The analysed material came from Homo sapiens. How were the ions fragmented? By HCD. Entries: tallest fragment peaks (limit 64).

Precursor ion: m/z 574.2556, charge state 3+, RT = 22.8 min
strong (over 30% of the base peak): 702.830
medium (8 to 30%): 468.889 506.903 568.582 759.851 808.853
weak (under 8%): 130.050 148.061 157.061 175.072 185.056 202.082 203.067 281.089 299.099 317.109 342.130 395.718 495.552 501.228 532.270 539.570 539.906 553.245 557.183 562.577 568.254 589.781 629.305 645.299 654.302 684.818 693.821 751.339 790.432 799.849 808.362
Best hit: DSNPEDSGEGKKESLE, probability 0.90
Mods: none
Molecular formula: C68H109N19O33
Theoretical neutral mass: 1719.7435 Da
Precursor mass error: +0.8 ppm
Bonds covered: 7 of 15
Species: Homo sapiens
What each peak is: 130.050 = y1-H2O, 148.061 = y1, 175.072 = a2, 185.056 = b2-H2O, 202.082 = SN internal, 203.067 = b2, 299.099 = b3-H2O, 317.109 = b3, 342.130 = PED internal, 395.718 = y7^2, 468.889 = y13^3, 506.903 = y14^3, 532.270 = y10^2, 568.254 = prec-H2O^3, 568.582 = prec-NH3^3, 589.781 = y11^2, 645.299 = y12-H2O^2, 654.302 = y12^2, 693.821 = y13-H2O^2, 702.830 = y13^2, 751.339 = y14-NH3^2, 759.851 = y14^2, 790.432 = y7